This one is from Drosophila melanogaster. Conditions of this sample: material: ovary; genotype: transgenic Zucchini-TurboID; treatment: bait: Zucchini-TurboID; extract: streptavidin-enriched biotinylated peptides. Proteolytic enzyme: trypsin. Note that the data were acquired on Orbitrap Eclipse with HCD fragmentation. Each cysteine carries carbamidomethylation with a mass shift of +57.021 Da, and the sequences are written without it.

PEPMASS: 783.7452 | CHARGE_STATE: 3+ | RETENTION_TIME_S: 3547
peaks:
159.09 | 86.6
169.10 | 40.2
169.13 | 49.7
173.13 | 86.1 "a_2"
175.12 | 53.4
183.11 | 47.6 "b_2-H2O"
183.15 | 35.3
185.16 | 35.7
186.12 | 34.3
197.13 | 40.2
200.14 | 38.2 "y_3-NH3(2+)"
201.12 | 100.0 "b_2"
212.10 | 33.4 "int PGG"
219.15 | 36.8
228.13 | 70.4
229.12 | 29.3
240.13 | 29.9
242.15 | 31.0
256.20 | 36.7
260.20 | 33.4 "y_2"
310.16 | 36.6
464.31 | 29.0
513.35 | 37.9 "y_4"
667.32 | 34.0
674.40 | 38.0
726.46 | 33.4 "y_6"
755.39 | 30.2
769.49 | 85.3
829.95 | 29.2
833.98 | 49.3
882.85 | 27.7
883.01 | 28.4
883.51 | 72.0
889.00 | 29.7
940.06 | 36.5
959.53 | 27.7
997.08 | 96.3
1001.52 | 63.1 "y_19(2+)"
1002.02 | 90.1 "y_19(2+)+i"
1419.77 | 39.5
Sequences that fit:
1. LSFPGGCLVGCSAGFLNVPRIK | low, 60%
2. something unlisted | low, 40%
Measured neutral mass: 2348.214 Da